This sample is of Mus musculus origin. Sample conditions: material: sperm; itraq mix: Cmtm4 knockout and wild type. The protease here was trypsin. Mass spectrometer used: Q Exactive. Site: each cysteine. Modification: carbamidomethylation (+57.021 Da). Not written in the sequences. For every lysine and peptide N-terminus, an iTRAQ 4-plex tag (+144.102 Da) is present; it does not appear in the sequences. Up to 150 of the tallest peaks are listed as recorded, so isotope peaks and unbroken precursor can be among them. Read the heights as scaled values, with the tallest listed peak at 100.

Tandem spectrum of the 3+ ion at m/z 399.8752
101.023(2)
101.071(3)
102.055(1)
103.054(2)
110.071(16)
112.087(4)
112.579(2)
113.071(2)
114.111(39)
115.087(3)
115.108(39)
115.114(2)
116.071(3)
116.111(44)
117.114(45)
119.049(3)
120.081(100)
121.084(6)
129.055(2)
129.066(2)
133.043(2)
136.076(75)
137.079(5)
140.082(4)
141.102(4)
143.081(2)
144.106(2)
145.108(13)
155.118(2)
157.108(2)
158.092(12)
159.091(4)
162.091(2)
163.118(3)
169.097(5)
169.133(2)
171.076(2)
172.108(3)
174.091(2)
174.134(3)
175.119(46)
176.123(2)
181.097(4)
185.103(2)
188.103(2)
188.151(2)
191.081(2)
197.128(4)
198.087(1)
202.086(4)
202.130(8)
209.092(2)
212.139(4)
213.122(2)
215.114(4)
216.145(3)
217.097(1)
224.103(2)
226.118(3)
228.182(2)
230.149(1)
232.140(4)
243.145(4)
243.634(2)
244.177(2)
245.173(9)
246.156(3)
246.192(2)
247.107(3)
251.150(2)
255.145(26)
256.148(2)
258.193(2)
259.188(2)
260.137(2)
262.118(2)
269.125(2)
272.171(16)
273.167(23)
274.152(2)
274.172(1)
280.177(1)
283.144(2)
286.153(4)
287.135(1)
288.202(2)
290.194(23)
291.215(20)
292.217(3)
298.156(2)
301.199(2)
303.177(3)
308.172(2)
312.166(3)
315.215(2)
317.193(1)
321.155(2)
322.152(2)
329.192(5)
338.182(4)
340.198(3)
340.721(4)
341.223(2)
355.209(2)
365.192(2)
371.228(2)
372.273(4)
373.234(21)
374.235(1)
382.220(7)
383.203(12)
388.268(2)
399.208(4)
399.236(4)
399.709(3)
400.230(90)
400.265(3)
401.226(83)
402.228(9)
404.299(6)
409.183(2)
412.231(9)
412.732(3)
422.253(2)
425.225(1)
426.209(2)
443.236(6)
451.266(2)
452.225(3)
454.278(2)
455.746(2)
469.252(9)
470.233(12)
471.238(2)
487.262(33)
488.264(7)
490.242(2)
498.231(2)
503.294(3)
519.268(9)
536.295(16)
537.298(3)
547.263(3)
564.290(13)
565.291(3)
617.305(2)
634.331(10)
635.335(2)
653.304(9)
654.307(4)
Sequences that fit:
1. GAQYFNTPR | 95%
PTMs: only the fixed ones
Calculated monoisotopic mass: 1196.6060 Da
Mass error: -1.9 ppm
Matched intensity: 56%
Bond coverage: 6 of 8
From protein: Calicin (Ccin, Q8CDE2)
Protein's organism: Mus musculus
Measured neutral mass: 1196.604 Da
Fragment annotation: imm. Q = 101.071, imm. R-NH3 = 112.087, tag reporter = 114.111, tag reporter = 115.108, tag reporter = 115.114, tag reporter = 116.111, tag reporter = 117.114, imm. F = 120.081, imm. F 13C = 121.084, imm. Y = 136.076, imm. Y 13C = 137.079, intact tag = 145.108, y1-H2O = 157.108, y1-NH3 = 158.092, a1 = 174.134, y1 = 175.119, y1 13C = 176.123, b1 = 202.130, a2 = 245.173, y2-NH3 = 255.145, y2-NH3 13C = 256.148, int FN = 262.118, y2 = 272.171, b2 = 273.167, b2 13C = 274.172, y3-H2O = 355.209, a3 = 373.234, a3 13C = 374.235, y4-H2O = 469.252, y4-NH3 = 470.233, y4-NH3 13C = 471.238, y4 = 487.262, y4 13C = 488.264, a4 = 536.295, a4 13C = 537.298, b4-NH3 = 547.263, b4 = 564.290, b4 13C = 565.291, y5-NH3 = 617.305, y5 = 634.331, y5 13C = 635.335